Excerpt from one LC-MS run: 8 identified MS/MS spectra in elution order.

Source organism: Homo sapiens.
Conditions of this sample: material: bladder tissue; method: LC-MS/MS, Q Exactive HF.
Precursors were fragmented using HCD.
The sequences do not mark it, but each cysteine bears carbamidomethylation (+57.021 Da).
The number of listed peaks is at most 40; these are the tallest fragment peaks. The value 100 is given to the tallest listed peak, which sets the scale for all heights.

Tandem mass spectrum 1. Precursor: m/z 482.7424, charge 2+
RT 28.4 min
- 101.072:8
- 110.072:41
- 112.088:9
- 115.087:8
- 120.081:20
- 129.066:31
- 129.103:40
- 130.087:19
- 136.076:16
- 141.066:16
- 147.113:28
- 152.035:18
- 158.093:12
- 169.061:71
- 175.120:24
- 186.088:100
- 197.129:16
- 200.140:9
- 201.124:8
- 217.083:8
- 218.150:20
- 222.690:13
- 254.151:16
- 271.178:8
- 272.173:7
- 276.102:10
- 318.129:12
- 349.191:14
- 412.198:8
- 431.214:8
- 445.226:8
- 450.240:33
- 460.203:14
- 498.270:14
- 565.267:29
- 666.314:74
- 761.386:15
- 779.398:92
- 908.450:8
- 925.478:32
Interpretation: GQLTDTMAK [0.99]
Fragment matches: y1 +K = 147.113; y2 +A = 218.150; y3 +M = 349.191; y4 +T = 450.240; y5 +D = 565.267; y6 +T = 666.314; y7 +L = 779.398; b2 +GQ = 186.088; y1-H2O = 129.103; y1-NH3 = 130.087; y2-H2O = 200.140; y2-NH3 = 201.124; y7-H2O = 761.386; y8-H2O 2+ = 445.226; b2-NH3 = 169.061; a2 = 158.093; a3 = 271.178; internal TD = 217.083; internal TDT = 318.129; internal LTDT = 431.214; imm Q = 101.072

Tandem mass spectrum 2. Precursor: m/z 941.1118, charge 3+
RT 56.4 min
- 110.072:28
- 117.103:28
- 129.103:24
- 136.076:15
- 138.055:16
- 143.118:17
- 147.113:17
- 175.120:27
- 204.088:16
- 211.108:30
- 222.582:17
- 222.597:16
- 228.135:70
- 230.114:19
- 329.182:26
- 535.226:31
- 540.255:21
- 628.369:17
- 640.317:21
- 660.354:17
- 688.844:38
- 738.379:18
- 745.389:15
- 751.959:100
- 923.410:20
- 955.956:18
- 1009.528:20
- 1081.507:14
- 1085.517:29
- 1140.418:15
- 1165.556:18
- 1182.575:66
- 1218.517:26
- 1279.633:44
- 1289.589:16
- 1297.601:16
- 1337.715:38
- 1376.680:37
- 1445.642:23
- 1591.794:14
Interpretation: VQTQQYYPHGENPPPPGFIMHGNVN [0.90]
Fragment matches: y5 = 540.255; y10 = 1085.517; y11 +P = 1182.575; y12 +P = 1279.633; y12 2+ = 640.317; y13 +P = 1376.680; y13 2+ = 688.844; y18 2+ = 955.956; y23 2+ = 1297.601; b2 +VQ = 228.135; b3 +T = 329.182; b12 = 1445.642; y11-NH3 = 1165.556; b2-NH3 = 211.108; internal QT = 230.114; internal PHGEN = 535.226; imm H = 110.072; imm Y = 136.076

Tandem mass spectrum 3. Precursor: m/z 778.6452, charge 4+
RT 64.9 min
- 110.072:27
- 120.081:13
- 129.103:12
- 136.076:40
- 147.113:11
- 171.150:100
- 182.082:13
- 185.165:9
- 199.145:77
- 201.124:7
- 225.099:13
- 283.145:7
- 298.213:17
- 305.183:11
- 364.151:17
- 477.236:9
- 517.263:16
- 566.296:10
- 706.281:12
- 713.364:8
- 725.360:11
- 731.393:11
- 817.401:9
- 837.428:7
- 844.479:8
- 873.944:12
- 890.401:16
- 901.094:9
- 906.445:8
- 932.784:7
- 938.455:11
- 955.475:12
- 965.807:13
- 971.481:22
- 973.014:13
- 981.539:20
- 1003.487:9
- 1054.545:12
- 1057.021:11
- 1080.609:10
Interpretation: VVVLESRPTENPTAHSNLYILAGHENSY with an M+1 precursor [0.90]
Fragment matches: y1 +Y = 182.082; y6 = 706.281; y8 +LA = 890.401; y9 +I = 1003.487; y25 3+ = 938.455; y26 3+ +V = 971.481; b2 +VV = 199.145; b3 +V = 298.213; b18 2+ = 973.014; b19 2+ +Y = 1054.545; a2 = 171.150; internal HS = 225.099; imm H = 110.072; imm Y = 136.076

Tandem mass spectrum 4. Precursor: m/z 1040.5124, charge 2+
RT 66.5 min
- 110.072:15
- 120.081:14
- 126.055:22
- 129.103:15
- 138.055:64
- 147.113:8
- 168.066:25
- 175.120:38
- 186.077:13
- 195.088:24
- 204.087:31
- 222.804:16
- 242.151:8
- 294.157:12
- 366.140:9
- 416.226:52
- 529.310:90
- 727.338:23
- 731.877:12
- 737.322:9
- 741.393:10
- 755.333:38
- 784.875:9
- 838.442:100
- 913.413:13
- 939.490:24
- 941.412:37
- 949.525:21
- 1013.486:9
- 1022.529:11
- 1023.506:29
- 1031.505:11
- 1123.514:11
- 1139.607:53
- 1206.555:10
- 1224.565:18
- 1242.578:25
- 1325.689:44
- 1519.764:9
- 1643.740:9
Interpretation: STGSDLGHWVTTPPDIPGSR [0.99]
Fragment matches: y1 +R = 175.120; y4 +PGS = 416.226; y5 +I = 529.310; y7 +PD = 741.393; y8 +P = 838.442; y9 +T = 939.490; y11 +VT = 1139.607; y12 +W = 1325.689; y13 2+ +H = 731.877; y14 +G = 1519.764; b8 = 755.333; b9 +W = 941.412; b12 +VTT = 1242.578; y10-H2O = 1022.529; y10-NH3 = 1023.506; b8-H2O = 737.322; b11-H2O = 1123.514; b12-H2O = 1224.565; a8 = 727.338; a9 = 913.413; prec-H2O 2+ = 1031.505; internal GH = 195.088; imm H = 110.072

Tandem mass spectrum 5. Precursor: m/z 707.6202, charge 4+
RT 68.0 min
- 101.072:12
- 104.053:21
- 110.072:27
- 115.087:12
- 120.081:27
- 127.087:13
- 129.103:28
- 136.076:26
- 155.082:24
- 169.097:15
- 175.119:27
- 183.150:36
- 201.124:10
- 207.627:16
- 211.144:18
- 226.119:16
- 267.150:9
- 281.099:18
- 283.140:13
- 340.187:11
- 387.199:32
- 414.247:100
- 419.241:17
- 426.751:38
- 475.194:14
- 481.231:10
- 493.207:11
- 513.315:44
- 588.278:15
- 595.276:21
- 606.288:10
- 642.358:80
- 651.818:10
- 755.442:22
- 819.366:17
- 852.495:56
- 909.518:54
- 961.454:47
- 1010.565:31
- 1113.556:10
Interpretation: GGAGSYIYEKPLAEGPQVTGPIEVPAAR [0.90]
Fragment matches: y1 +R = 175.119; y4 +PAA = 414.247; y4 2+ = 207.627; y5 +V = 513.315; y6 +E = 642.358; y7 +I = 755.442; y8 +P = 852.495; y8 2+ = 426.751; y9 +G = 909.518; y10 +T = 1010.565; b6 = 493.207; b7 +I = 606.288; b6-H2O = 475.194; b7-H2O = 588.278; internal GP-CO = 127.087; internal GP = 155.082; internal PA = 169.097; internal PL-CO = 183.150; internal VT = 201.124; internal PL = 211.144; internal PQ = 226.119; internal GPQ = 283.140; internal PIE = 340.187; imm Q = 101.072; imm Y = 136.076

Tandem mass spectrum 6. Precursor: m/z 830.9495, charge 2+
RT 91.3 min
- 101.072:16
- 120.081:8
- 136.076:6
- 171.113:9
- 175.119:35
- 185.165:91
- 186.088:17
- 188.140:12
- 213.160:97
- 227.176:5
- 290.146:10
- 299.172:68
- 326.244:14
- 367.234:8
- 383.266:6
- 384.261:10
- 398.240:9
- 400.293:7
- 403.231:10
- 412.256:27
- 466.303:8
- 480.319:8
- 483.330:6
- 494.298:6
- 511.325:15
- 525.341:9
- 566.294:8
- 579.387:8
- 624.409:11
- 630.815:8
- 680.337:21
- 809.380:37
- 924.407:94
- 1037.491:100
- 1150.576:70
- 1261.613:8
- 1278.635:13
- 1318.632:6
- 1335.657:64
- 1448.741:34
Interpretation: LVLGQLIDENYLDR [0.99]
Fragment matches: y1 +R = 175.119; y2 +D = 290.146; y3 +L = 403.231; y4 +Y = 566.294; y5 +N = 680.337; y6 +E = 809.380; y7 +D = 924.407; y8 +I = 1037.491; y9 +L = 1150.576; y10 +Q = 1278.635; y11 +G = 1335.657; y12 +L = 1448.741; b2 +LV = 213.160; b3 +L = 326.244; b4 +G = 383.266; b5 +Q = 511.325; b6 +L = 624.409; y10-NH3 = 1261.613; y10-H2O 2+ = 630.815; y11-NH3 = 1318.632; b5-NH3 = 494.298; a2 = 185.165; a5 = 483.330; internal LG = 171.113; internal GQ = 186.088; internal LI = 227.176; internal LGQ = 299.172; internal VLGQ = 398.240; internal LGQL = 412.256; imm Q = 101.072; imm Y = 136.076

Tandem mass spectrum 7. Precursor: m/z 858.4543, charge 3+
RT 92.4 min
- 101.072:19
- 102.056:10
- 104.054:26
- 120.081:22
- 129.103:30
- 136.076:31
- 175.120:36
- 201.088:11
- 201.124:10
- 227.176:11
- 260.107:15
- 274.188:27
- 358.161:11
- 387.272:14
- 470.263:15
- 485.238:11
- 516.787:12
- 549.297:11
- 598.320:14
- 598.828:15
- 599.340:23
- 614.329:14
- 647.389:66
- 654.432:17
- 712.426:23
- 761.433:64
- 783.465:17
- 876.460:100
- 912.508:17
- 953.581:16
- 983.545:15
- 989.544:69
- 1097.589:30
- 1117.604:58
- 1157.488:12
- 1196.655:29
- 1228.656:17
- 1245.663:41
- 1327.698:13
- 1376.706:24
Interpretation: LKDELLAEANVMQQLDNPYIVR with an M+1 precursor [0.90]
Fragment matches: y1 +R = 175.120; y2 +V = 274.188; y3 +I = 387.272; y5 +PY = 647.389; y6 +N = 761.433; y7 +D = 876.460; y8 +L = 989.544; y9 +Q = 1117.604; y10 +Q = 1245.663; y11 +M = 1376.706; b5 = 599.340; b6 +L = 712.426; b7 +A = 783.465; b8 +E = 912.508; b9 +A = 983.545; b10 +N = 1097.589; b10 2+ = 549.297; b11 +V = 1196.655; b11 2+ = 598.828; b12 +M = 1327.698; y10-H2O 2+ = 614.329; internal AE = 201.088; internal LL = 227.176; internal MQ = 260.107; internal DEL = 358.161; internal QQLD = 485.238; imm Q = 101.072; imm E = 102.056; imm M = 104.054; imm Y = 136.076

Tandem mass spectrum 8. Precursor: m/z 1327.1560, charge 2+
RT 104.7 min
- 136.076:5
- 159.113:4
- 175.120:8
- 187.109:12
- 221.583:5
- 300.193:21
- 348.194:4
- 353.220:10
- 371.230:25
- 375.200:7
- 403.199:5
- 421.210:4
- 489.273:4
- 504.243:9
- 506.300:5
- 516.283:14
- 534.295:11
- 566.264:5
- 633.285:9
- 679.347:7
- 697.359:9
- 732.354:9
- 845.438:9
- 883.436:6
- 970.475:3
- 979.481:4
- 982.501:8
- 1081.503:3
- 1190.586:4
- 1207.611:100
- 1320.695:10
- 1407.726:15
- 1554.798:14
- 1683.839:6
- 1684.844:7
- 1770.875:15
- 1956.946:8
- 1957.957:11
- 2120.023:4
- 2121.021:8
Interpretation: SVIAYYWSEFSIPQHLVEEAER [0.99]
Fragment matches: y1 +R = 175.120; y3 +AE = 375.200; y4 +E = 504.243; y5 +E = 633.285; y6 +V = 732.354; y7 +L = 845.438; y8 +H = 982.501; y10 +PQ = 1207.611; y11 +I = 1320.695; y12 +S = 1407.726; y13 +F = 1554.798; y14 +E = 1683.839; y15 +S = 1770.875; y16 +W = 1956.946; y17 +Y = 2120.023; b2 +SV = 187.109; b3 +I = 300.193; b4 +A = 371.230; b5 +Y = 534.295; b6 +Y = 697.359; b7 +W = 883.436; b8 +S = 970.475; y10-NH3 = 1190.586; b4-H2O = 353.220; b5-H2O = 516.283; b6-H2O = 679.347; b9-H2O = 1081.503; a2 = 159.113; a5 = 506.300; internal IAY = 348.194; imm Y = 136.076; y14 isotope = 1684.844; y16 isotope = 1957.957; y17 isotope = 2121.021